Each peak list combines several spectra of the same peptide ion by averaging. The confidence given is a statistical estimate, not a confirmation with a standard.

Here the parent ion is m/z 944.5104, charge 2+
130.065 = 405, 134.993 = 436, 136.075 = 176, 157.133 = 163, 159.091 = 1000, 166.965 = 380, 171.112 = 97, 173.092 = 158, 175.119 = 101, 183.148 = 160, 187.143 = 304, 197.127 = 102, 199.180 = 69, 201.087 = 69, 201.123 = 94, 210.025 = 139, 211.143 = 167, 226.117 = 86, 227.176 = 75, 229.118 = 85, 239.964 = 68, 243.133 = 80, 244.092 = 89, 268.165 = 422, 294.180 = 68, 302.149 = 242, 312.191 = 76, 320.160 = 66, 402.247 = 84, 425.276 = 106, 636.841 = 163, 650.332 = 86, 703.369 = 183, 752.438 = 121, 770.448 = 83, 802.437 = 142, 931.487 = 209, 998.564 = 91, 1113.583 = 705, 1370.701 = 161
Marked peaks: 211.143 = b2 | 425.276 = b4 | 770.448 = b7 | 998.564 = b9 | 1113.583 = b10 | 1370.701 = b12 | 752.438 = b7-H2O | 183.148 = a2 | 294.180 = internal PLT-H2O | 312.191 = internal PLT | 159.091 = Imm-W
Best candidate: LPLTLMTLDDWALATIT (0.90)
Calculated monoisotopic mass: 1887.0063 Da; Matched intensity: 36%; Backbone bonds with an ion: 6 of 16; From protein: tRNA-modifying protein YgfZ (ygfZ, P0ADE8); Species: Escherichia coli

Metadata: organism=Escherichia coli. For these spectra the fragmentation method was HCD.